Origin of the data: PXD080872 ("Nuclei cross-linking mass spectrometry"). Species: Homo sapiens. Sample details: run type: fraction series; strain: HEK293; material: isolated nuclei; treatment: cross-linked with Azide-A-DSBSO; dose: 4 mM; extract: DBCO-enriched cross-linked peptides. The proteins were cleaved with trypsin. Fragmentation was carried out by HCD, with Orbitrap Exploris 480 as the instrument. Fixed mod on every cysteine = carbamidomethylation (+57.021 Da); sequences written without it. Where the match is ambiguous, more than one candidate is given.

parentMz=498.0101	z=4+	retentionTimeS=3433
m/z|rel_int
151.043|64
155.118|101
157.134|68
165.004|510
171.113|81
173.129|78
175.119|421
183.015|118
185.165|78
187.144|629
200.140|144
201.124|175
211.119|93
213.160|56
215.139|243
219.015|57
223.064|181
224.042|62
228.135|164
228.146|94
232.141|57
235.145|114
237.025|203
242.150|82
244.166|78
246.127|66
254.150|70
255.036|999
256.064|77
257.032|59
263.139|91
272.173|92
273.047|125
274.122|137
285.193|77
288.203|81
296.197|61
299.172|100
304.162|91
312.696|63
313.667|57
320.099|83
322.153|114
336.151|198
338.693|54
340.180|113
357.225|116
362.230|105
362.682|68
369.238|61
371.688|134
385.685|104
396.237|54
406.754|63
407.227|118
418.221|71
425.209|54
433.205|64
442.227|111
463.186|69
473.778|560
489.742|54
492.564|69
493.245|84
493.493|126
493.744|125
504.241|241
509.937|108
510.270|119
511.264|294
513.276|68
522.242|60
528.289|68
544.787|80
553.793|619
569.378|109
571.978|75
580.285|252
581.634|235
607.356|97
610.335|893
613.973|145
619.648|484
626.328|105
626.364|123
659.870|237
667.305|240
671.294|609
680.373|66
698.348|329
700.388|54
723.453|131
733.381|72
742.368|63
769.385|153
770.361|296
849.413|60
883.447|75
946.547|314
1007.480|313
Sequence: ARPADCVLCPNKGGAFKK (90%)
Molecular formula: C85H141N27O24S2
Theoretical neutral mass: 1988.0084 Da
Mass error: +1.4 ppm
Backbone bonds with an ion: 8 of 17
Protein: Bromodomain-containing protein 1 (BRD1, O95696)
Organism: Homo sapiens
Peak identities:
m/z 211.12: b_2-NH3
m/z 228.15: b_2
m/z 336.15: b_6^2
m/z 385.69: b_7^2
m/z 396.24: b_4
m/z 407.23: y_11^3
m/z 442.23: b_8^2
m/z 473.78: y_9^2
m/z 511.26: b_5
m/z 522.24: b_9^2
m/z 553.79: y_10^2
m/z 607.36: y_6
m/z 610.34: y_11^2
m/z 659.87: y_12^2
m/z 671.29: b_6
m/z 742.37: a_7
m/z 770.36: b_7
m/z 883.45: b_8
m/z 946.55: y_9